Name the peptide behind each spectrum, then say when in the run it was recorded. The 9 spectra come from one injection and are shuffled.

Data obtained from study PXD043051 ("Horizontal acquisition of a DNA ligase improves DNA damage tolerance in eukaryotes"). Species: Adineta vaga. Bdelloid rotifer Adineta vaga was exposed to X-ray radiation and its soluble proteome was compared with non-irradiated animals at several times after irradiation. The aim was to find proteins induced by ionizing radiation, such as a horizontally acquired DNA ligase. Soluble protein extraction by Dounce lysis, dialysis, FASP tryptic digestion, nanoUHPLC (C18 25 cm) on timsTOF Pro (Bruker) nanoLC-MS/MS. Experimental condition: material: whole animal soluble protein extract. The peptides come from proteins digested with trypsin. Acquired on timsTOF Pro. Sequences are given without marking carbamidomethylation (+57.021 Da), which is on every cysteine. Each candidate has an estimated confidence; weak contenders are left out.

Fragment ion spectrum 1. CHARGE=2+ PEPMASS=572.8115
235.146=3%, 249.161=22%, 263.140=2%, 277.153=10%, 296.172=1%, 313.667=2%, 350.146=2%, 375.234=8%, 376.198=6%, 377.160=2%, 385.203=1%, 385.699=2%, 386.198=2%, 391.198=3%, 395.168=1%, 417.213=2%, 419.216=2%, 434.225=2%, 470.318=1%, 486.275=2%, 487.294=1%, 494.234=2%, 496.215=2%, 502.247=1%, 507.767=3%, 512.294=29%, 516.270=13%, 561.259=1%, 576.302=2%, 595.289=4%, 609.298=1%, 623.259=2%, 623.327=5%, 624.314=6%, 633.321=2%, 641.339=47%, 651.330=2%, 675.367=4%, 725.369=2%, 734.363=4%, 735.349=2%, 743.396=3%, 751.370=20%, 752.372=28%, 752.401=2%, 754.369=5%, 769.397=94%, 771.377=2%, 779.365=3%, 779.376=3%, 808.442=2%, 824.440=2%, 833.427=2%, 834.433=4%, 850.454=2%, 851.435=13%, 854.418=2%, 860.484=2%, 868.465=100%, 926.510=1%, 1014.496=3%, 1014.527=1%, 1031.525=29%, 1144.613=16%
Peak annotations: y7 868.465, y6 769.397, y5 641.339, y4 512.294, y8 1031.525, b6-H2O 752.372, a2 249.161, y6-H2O 751.370, precursor 1144.613, y8++ 516.270, y7-NH3 851.435, b2 277.153, y3 375.234, y5-NH3 624.314, y6-H2O++ 376.198, y5-H2O 623.327, y8-NH3 1014.496, internal YVQ 391.198, internal YV-CO 235.146, b4-H2O 486.275, b5 633.321, internal VQEH 494.234, b7-NH3 854.418, b6++ 385.699, y7-H2O 850.454, internal YV 263.140, internal QEH-H2O 377.160, internal QEHT 496.215, y6++ 385.203, internal QEH 395.168
Peptide call: LYVQEHTVR (0.99)
RT: 14.0 min

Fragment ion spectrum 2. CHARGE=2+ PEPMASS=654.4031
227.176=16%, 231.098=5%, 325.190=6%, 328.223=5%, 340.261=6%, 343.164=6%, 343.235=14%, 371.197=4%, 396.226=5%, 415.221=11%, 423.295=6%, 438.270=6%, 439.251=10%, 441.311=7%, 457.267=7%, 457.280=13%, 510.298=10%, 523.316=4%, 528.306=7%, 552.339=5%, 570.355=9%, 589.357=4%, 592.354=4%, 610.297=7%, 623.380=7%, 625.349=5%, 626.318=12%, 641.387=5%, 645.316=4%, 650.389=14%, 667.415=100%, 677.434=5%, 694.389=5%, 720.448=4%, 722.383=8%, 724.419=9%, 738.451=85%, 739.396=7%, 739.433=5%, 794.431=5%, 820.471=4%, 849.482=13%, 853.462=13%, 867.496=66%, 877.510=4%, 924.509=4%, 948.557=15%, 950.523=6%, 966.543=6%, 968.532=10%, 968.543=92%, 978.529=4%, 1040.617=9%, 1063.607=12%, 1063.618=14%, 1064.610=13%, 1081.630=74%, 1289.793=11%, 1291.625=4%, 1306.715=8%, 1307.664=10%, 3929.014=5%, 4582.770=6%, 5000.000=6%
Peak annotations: y6 667.415, y9 968.543, b7 738.451, y10 1081.630, y8 867.496, b2 227.176, b9-NH3 948.557, y10-H2O 1063.618, y3 343.235, y6-NH3 650.389, y10-NH3 1064.610, y8-H2O 849.482, y4 457.280, internal LTEA 415.221, b5 570.355, b6-H2O 623.380, internal LLTE 457.267, b4 441.311, b4-H2O 423.295, internal PLN 325.190, b3 340.261, y9-H2O 950.523, b5-H2O 552.339, internal LLT 328.223, internal APLN 396.226, internal TE 231.098, b6 641.387
Peptide call: ILLTEAPLNPVK (0.99)
RT: 59.8 min

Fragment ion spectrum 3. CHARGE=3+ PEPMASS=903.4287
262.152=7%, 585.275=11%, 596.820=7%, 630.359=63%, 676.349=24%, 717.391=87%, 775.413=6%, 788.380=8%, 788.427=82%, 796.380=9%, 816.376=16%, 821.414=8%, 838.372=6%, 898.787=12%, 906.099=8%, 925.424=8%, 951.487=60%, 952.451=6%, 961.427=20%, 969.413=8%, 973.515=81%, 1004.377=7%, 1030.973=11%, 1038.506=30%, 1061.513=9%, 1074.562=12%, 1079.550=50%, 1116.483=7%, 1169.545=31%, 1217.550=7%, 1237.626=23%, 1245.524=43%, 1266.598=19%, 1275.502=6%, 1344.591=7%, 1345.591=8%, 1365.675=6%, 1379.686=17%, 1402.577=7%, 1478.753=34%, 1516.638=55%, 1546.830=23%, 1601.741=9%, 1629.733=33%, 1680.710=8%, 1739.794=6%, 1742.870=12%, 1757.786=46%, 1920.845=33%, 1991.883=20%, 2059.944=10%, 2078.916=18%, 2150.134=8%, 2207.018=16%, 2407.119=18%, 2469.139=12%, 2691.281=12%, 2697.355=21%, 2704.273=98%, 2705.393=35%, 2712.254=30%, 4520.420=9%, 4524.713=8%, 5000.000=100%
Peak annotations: y7 717.391, y8 788.427, y6 630.359, y9 951.487, b13 1516.638, y10 1079.550, b15 1757.786, b10 1245.524, b16 1920.845, b14 1629.733, b17 1991.883, b18 2078.916, a14 1601.741, b8 969.413, b11 M+1 1345.591, y15-NH3++ 788.380, b9 1116.483, b11 1344.591, y11++ 596.820, y2 262.152, b7 838.372
Peptide call: LQPHCAMMFEVGDLQYASPATVSR (0.99)
RT: 71.1 min

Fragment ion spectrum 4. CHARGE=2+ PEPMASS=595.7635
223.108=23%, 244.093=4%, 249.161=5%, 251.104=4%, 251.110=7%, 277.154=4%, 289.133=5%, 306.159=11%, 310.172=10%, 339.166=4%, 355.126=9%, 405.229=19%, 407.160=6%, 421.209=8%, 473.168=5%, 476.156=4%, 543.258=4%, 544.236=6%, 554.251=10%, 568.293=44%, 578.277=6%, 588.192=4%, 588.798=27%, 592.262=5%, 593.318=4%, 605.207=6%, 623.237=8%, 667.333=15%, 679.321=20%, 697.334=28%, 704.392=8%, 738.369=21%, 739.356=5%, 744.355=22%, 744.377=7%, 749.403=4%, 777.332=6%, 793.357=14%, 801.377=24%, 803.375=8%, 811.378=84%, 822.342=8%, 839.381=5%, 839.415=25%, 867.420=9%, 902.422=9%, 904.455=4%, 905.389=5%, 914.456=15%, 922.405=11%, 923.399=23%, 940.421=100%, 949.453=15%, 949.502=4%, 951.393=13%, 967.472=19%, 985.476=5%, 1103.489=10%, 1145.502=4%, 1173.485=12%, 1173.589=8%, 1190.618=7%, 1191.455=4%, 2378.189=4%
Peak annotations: y7 940.421, y6 811.378, y4 568.293, y5 697.334, a2 223.108, y7-NH3 923.399, y5-H2O 679.321, y3 405.229, y2 306.159, y7-H2O 922.405, y8 1103.489, b5 623.237, internal YEN 407.160, y2-NH3 289.133, b2 251.104, internal EN 244.093
Peptide call: SYENEYVMR (0.99)
RT: 29.1 min

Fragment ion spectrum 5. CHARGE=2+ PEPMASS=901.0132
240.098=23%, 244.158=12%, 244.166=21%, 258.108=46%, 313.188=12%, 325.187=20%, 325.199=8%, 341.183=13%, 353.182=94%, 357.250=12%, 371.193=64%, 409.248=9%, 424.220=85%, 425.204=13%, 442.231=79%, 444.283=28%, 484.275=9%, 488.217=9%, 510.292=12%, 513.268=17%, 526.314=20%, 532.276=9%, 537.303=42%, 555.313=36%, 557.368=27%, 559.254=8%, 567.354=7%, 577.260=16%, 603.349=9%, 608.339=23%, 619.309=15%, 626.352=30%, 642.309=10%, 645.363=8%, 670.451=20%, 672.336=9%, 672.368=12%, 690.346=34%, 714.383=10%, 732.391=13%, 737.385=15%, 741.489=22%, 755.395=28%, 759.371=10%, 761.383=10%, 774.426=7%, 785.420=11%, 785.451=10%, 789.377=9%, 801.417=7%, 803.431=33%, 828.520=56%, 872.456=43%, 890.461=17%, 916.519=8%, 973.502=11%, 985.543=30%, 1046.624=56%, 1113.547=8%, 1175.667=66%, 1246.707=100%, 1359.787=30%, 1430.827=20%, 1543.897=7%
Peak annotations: y12 1246.707, b3-H2O 353.182, b4-H2O 424.220, b4 442.231, y11 1175.667, b3 371.193, y10 1046.624, y8 828.520, b2 258.108, b5-H2O 537.303, b5 555.313, y13 1359.787, b6 626.352, b7 755.395, y4 444.283, y5 557.368, b2-H2O 240.098, b6-H2O 608.339, y7 741.489, y2 244.166, y14 1430.827, y6 670.451, b7-H2O 737.385, b4-NH3 425.204, internal QLA 313.188, y3 357.250, b9 973.502
Peptide call: EQLAIAEFASALLSIPK (0.99)
RT: 98.8 min

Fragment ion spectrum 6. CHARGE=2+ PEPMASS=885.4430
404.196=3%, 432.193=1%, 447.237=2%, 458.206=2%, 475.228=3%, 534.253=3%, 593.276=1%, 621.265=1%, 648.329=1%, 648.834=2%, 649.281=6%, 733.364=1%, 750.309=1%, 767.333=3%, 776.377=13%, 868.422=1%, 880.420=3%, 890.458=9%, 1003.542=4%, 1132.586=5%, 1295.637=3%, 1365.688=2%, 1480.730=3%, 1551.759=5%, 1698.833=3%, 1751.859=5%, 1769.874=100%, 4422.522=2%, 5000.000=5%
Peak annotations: precursor 1769.874, y13++ 776.377, y7 890.458, y5 649.281, y13 1551.759, y9 1132.586, y8 1003.542, y14 1698.833, y10 1295.637, y12 1480.730, y4 534.253, b7 767.333, b8 880.420, b4 404.196, b5 475.228, y10++ M+1 648.834, b5-NH3 458.206, b12 1365.688, a5 447.237, b6-NH3 621.265, b7-NH3 750.309, y10++ 648.329
Peptide call: AFANAYEILKDEETR (0.99)
RT: 56.3 min

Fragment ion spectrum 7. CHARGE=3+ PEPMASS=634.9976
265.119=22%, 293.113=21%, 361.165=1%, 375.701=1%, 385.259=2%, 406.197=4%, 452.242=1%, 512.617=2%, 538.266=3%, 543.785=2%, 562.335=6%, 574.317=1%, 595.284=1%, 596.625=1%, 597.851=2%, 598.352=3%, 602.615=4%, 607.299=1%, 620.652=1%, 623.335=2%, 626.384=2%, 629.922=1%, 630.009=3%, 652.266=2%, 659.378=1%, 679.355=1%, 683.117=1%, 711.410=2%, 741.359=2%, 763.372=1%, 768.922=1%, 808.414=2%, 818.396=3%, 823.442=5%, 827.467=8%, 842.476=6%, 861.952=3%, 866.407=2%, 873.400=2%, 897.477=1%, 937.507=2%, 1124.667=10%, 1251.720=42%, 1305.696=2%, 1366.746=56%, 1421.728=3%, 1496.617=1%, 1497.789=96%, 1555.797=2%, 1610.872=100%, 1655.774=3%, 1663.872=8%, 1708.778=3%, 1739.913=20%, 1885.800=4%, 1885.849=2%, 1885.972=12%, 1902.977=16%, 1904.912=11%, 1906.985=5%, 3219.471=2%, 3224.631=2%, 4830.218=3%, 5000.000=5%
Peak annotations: y15 1610.872, y14 1497.789, y13 1366.746, y12 1251.720, a2 265.119, b2 293.113, y16 1739.913, precursor 1902.977, y10++ 562.335, b3 406.197, y11++ M+1 598.352, y16-NH3++ 861.952, b5 652.266, y11++ 597.851, y3 385.259, b11++ 595.284
Peptide call: YEIMDGAPVRGESIPIR (0.99)
RT: 55.9 min

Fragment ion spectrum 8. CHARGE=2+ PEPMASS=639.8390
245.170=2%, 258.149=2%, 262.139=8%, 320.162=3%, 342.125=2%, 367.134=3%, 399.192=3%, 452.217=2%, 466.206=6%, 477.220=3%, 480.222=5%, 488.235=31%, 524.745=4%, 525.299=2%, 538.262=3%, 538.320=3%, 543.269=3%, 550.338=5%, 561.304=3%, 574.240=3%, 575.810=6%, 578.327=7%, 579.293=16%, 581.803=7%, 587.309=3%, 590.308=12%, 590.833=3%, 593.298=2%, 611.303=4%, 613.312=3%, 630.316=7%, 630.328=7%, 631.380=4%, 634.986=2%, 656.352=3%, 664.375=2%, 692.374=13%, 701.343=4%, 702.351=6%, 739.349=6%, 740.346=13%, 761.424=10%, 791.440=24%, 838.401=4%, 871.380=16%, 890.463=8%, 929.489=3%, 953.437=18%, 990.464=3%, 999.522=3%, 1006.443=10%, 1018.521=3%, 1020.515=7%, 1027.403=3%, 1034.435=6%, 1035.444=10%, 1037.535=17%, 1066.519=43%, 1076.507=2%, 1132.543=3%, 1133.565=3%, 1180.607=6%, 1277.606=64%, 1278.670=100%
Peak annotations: precursor 1278.670, y9 1066.519, y4 488.235, b7 791.440, y8 953.437, b6 692.374, y10++ 590.308, y2 262.139, b5 578.327, internal DHNV 466.206, a5 550.338, internal LDHN 480.222, y6 701.343, y7 838.401, y5 587.309, b10 1132.543, b9-H2O 999.522, y8++ 477.220, internal DHN 367.134, a6 664.375
Peptide call: VLLDHNVPEDK (0.99)
RT: 25.8 min

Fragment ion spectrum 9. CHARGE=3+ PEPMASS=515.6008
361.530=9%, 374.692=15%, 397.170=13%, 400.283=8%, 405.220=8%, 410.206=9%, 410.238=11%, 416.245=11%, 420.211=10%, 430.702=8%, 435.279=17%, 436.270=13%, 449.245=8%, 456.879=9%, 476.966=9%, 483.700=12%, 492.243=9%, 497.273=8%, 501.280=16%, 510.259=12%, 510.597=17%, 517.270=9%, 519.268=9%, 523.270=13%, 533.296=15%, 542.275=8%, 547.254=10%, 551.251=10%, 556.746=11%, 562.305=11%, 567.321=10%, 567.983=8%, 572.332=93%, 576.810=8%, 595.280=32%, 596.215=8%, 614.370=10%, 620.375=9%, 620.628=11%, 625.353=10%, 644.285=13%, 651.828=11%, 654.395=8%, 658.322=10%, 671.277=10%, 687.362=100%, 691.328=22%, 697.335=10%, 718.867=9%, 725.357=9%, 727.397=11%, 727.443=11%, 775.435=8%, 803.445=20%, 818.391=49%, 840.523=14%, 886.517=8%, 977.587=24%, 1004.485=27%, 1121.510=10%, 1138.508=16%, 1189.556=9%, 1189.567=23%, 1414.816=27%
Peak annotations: y5 687.362, y4 572.332, y6 818.391, y9++ 595.280, y7 1004.485, y3 435.279, y10++ 651.828, b6 727.397, b4-NH3 410.238, b9-NH3++ 547.254, y8-NH3++ 551.251, y9 1189.556
Peptide call: KNLANWMDHFLR (0.99)
RT: 56.8 min